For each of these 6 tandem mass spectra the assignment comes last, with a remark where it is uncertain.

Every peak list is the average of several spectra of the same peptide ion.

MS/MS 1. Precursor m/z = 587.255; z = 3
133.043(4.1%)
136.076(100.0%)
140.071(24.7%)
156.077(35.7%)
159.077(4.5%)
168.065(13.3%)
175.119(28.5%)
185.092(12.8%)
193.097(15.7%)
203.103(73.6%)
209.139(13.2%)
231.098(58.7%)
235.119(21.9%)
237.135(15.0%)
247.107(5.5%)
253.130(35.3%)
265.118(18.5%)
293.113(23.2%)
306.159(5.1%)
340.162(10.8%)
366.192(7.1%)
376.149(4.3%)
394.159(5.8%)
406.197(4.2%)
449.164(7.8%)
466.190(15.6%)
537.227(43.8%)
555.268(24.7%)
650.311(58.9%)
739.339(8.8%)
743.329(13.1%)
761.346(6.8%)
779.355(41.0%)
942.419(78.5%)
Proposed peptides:
- HVFNGMGYDGDNISPH: 0.90
Annotation:
Imm-Y	136.076
y1	156.077
y2	253.130
b5	555.268
y2-H2O	235.119
b2	237.135
a2	209.139
b7	743.329
y3	340.162
y7	739.339
b3-H2O	366.192

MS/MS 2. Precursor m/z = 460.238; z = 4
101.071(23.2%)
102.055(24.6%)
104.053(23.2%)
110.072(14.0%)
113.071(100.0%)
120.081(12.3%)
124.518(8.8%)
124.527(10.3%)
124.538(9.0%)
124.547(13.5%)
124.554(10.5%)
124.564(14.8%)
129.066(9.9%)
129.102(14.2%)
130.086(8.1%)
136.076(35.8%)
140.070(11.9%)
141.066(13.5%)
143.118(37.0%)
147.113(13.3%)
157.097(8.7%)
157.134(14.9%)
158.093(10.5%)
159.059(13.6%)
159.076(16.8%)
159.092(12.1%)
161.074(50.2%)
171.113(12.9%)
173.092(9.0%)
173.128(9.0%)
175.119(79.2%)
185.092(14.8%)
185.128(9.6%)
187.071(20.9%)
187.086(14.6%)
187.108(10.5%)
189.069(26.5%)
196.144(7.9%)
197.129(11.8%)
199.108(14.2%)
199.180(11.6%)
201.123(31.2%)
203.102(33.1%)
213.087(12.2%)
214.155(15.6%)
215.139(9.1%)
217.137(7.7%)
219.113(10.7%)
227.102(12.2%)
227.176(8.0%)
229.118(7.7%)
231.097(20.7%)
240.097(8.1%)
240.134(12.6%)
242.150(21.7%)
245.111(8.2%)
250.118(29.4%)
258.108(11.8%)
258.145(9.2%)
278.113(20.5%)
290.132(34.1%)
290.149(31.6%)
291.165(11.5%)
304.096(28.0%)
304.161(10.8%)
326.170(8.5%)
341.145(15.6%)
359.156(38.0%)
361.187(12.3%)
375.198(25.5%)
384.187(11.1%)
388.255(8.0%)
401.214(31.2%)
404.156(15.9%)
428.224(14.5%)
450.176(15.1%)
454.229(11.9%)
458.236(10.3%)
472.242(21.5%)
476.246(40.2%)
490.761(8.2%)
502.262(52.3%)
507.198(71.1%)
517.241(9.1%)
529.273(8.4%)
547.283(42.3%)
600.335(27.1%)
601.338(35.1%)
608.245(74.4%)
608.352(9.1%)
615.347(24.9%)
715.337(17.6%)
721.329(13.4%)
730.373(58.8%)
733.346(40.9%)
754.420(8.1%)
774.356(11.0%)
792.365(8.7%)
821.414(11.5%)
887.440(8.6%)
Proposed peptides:
- GIEGSSLDVPENIVHSGK: 0.90
Annotation:
a2	143.118
Imm-E	102.055
y4	428.224
y1-H2O	129.102
Imm-H	110.072
y1	147.113
b2	171.113
y3	291.165
y2-NH3	187.108
y9++	490.761
y7	754.420
y1-NH3	130.086

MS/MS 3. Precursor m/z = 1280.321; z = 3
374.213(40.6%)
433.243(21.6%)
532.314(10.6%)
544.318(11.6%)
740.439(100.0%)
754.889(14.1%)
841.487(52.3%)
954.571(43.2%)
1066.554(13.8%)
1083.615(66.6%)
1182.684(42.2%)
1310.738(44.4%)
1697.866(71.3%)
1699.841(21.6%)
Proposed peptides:
- GYIVVDKYQN(+0.98)TNIEGIYAVGDNTGAVELTPVAVAAGR: 0.40
- GYIVVDKYQNTN(+0.98)IEGIYAVGDNTGAVELTPVAVAAGR: 0.40
- GYIVVDKYQNTNIEGIYAVGDN(+0.98)TGAVELTPVAVAAGR: 0.10
The peaks do not settle the modification site.
Annotation, taking the likeliest candidate:
y8	740.439
y18	1697.866
y11	1083.615
y9	841.487
y14	1310.738
y10	954.571
y12	1182.684
y4	374.213
b4	433.243
b9	1066.554
y6	544.318
b5	532.314

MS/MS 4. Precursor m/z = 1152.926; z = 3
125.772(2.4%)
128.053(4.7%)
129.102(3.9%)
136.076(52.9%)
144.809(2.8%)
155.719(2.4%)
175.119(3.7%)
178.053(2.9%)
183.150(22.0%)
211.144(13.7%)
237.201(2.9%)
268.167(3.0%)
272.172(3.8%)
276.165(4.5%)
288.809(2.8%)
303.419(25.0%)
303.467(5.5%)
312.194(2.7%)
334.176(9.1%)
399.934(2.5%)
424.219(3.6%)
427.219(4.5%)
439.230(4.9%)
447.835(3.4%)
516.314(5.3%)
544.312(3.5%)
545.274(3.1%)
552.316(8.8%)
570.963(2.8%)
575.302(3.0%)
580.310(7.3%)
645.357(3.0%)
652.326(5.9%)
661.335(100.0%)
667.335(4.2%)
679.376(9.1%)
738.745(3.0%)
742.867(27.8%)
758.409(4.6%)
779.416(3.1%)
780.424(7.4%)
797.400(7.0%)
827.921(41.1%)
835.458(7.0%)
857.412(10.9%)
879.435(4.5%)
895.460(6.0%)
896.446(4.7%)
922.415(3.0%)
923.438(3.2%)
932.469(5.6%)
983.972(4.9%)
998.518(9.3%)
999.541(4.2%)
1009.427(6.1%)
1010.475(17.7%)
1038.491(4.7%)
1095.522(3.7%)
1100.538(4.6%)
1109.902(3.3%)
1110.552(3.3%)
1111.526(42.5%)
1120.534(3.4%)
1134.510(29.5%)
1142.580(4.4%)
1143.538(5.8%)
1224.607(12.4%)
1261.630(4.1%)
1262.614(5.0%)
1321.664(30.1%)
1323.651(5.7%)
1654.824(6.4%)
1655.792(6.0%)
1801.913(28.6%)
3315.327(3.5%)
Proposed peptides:
- GSVENGAYKAQGVQLTAKLGYPITDDLDIYTR: 0.90
Annotation:
y11++	661.335
Imm-Y	136.076
y9	1111.526
y14++	827.921
y11	1321.664
y12++	742.867
internal-PI-CO	183.150
y8	1010.475
internal-PI	211.144
y10	1224.607
y5++	334.176
y4	552.316
y6	780.424
y14	1654.824
y7	895.460
y11-H2O++	652.326
b13 iso1	1262.614
y3	439.230
internal-PITD	427.219
y2	276.165
y5	667.335
b13	1261.630
y1	175.119
internal-PIT	312.194

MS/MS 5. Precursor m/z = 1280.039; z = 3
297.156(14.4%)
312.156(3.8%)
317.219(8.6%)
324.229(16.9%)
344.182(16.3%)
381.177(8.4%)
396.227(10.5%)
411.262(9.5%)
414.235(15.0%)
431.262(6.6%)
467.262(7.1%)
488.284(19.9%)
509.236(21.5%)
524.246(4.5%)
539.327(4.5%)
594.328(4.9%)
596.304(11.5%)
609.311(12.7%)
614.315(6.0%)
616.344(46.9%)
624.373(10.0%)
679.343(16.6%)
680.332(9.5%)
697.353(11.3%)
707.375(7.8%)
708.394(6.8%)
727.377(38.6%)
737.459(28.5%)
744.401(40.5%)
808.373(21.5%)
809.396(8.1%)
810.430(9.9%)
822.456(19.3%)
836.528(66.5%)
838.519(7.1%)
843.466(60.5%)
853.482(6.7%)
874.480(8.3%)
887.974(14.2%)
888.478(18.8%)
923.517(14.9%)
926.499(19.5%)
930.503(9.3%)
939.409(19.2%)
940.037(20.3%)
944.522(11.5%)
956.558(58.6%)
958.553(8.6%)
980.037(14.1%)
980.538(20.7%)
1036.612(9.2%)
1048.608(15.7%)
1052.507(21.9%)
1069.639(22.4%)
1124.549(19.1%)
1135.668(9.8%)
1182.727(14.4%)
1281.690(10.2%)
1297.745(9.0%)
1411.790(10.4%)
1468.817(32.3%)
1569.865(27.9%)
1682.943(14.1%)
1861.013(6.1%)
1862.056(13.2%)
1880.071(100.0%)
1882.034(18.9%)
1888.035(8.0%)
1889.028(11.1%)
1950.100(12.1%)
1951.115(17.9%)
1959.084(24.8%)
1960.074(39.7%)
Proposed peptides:
- GKIDPILVPDPAQVAEMLAPVLTGN(+0.98)DLILVQGAGNIGK: 0.95
Annotation:
y19	1880.071
b8	836.528
y9	843.466
y10	956.558
y7	616.344
y8	744.401
b19 iso1	1960.074
y8-NH3	727.377
b7	737.459
b19	1959.084
y11	1069.639
internal-PDPAQ	509.236
b19++ iso1	980.538
y5	488.284
b16++	822.456
y37-H2O++	1882.034
b17++ iso1	888.478
internal-PIL	324.229
b10	1048.608
b4	414.235
internal-PAQ	297.156
y12	1182.727
b17++	887.974
b19++	980.037
y19-H2O	1862.056
internal-PAQVAE	596.304
b18++	944.522
b18 iso1	1889.028
b4-H2O	396.227
b6	624.373
internal-PVLT	411.262
y13	1297.745
y3	317.219
internal-PDPA	381.177
b18	1888.035
internal-PAQVA	467.262
y4	431.262
internal-VPD	312.156

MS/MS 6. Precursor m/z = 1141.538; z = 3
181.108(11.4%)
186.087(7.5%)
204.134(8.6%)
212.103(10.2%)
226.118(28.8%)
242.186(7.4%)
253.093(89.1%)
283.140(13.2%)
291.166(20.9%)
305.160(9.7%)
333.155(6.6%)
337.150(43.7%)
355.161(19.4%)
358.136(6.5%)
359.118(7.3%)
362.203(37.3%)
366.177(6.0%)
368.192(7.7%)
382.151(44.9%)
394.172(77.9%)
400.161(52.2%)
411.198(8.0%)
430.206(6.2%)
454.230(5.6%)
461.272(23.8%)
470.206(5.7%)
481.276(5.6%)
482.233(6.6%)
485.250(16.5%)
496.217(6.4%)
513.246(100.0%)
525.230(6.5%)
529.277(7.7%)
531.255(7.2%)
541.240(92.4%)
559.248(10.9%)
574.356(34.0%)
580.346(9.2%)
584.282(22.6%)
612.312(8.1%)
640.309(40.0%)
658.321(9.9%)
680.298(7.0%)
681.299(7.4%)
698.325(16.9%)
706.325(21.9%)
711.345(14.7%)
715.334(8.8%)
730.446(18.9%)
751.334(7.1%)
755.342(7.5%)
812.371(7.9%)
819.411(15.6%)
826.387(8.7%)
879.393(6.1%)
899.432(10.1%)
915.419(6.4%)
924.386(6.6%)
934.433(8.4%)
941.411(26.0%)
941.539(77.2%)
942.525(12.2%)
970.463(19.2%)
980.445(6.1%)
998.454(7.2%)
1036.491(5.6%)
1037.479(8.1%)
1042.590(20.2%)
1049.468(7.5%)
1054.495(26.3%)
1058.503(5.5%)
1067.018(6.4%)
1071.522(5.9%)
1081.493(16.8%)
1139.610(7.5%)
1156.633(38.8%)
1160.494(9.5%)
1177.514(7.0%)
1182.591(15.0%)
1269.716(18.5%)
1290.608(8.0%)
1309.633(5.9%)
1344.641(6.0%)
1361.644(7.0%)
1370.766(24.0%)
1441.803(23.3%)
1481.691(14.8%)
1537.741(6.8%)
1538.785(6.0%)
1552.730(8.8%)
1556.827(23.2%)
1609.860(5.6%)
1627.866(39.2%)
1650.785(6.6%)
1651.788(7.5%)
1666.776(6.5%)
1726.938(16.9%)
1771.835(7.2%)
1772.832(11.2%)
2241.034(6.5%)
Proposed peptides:
- HDFIANGGELKPQEN(+0.98)PNAQAIQDDLKDIDSE: 0.90
- HDFIANGGELKPQENPN(+0.98)AQAIQDDLKDIDSE: 0.10
The peaks do not settle the modification site.
Annotation, taking the likeliest candidate:
b4	513.246
b2	253.093
b3	400.161
b3-H2O	382.151
internal-PQE-H2O	337.150
b10	1054.495
b9	941.411
b5	584.282
y6	706.325
internal-PQE	355.161
b6	698.325
a4	485.250
y7	819.411
b11	1182.591
internal-PNA	283.140
y16 iso1	1772.832
y10-NH3	1160.494
b15++	826.387
y8	934.433
b10-NH3	1037.479
internal-PNAQ	411.198
y11	1290.608
b8	812.371
b15	1651.788
b7	755.342
y9	1049.468
internal-QDD	359.118
y16	1771.835
y10	1177.514
y12	1361.644
internal-PNAQA	482.233
b9-NH3	924.386
internal-NGGE	358.136
y9++	525.230
y20	2241.034
b20++	1067.018
b10-H2O	1036.491
b20-NH3++	1058.503

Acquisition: organism=Escherichia coli. Dissociation method: HCD.